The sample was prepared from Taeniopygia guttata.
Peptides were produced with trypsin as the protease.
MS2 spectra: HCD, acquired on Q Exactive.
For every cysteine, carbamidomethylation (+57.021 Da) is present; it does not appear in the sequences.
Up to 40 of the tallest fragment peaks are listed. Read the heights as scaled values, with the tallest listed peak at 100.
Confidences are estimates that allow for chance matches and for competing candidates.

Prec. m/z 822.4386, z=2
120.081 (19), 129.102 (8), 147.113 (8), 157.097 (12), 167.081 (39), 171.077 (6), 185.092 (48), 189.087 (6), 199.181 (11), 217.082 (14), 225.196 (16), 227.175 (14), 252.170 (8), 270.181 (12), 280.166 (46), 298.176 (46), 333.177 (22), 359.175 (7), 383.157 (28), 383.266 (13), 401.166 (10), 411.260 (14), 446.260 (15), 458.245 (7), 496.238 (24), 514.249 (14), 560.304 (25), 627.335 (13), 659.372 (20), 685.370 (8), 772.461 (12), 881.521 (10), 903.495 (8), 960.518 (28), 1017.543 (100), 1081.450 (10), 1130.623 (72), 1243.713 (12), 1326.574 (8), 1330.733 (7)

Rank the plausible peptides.
  TDPSILGGMIVNIGEK (prob. 99%)

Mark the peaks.
147.113 (y1), 333.177 (y3), 446.260 (y4), 560.304 (y5), 659.372 (y6), 772.461 (y7), 903.495 (y8), 960.518 (y9), 1017.543 (y10), 1130.623 (y11), 1243.713 (y12), 1330.733 (y13), 217.082 (b2), 401.166 (b4), 514.249 (b5), 627.335 (b6), 129.102 (y1-H2O), 383.157 (b4-H2O), 496.238 (b5-H2O), 189.087 (a2), 157.097 (internal PS-CO), 167.081 (internal PS-H2O), 185.092 (internal PS), 199.181 (internal IL-CO), 227.175 (internal IL), 280.166 (internal PSI-H2O), 298.176 (internal PSI), 359.175 (internal LGGM), 411.260 (internal PSIL), 458.245 (internal MIVN)

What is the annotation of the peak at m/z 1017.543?
m/z 1017.543 = y10; the last 10 residues (GGMIVNIGEK), charge 1+.

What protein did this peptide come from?
ATP synthase peripheral stalk subunit OSCP, mitochondrial (B5G4D1), residues 175 to 190; it is shared, with other genes numbering 4.

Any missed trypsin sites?
Zero missed sites.

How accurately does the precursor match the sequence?
Theoretical m/z = 822.4373, thus error = +1.6 ppm.